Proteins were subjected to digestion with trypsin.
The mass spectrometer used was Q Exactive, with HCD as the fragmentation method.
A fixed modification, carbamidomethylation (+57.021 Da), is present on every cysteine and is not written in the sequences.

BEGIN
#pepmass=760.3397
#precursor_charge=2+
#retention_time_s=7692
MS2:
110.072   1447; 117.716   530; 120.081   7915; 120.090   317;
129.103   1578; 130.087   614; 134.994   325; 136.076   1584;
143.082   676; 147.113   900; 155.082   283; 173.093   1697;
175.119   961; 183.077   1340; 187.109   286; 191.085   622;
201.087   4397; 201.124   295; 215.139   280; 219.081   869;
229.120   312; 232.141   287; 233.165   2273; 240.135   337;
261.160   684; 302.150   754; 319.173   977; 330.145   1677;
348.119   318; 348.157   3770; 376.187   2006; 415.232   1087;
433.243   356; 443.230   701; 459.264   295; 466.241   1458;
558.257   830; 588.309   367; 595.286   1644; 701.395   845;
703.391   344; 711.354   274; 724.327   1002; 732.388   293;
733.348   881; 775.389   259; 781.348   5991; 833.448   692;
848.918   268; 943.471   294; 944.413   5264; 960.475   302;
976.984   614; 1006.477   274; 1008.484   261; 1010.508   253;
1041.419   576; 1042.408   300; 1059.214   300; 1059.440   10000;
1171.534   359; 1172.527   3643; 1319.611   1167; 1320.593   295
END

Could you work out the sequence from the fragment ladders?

The precursor, m/z 760.3397 with charge state 2+, has neutral mass 1518.665 Da.

y series | from C-terminus | start H2O + H+ (19.018):
y1 175.119: +156.101 = R
y2 232.141: +57.022 = G
y3 319.173: +87.032 = S
y4 466.241: +147.068 = F
y5 595.286: +129.045 = E
y6 724.327: +129.041 = E
y7 781.348: +57.021 = G
y8 944.413: +163.065 = Y
y9 1059.440: +115.027 = D
y10 1172.527: +113.087 = L/I
From: last y ion; to: whole peptide (MH+); difference: 347.15 = a gap that this step does not resolve

b ladder as read from the N-terminus, with a proton (1.007) as the base:
b2 201.087: +200.080 = a gap, perhaps A + E
b3 348.157: +147.070 = F

What the steps support is {200.080}FLDYGEEFSGR; they leave the rest open. L = Leu or Ile.

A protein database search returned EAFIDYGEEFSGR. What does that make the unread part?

EA weighs 200.080, for the gap of 200.080.
The peptide's calculated mass is 1518.663 Da.

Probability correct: 99%
Assignments: 120.081: imm F | 136.076: imm Y | 173.093: a2 | 175.119: y1 | 183.077: b2-H2O | 201.087: b2 | 201.124: int(ID-CO) | 229.120: int(ID) | 232.141: y2 | 233.165: int(FI-CO) | 261.160: int(FI) | 302.150: y3-NH3 | 319.173: y3 | 330.145: b3-H2O | 348.157: b3 | 376.187: int(FID) | 443.230: b4-H2O | 466.241: y4 | 558.257: b5-H2O | 595.286: y5 | 724.327: y6 | 781.348: y7 | 944.413: y8 | 1042.408: y9-NH3 | 1059.440: y9 | 1172.527: y10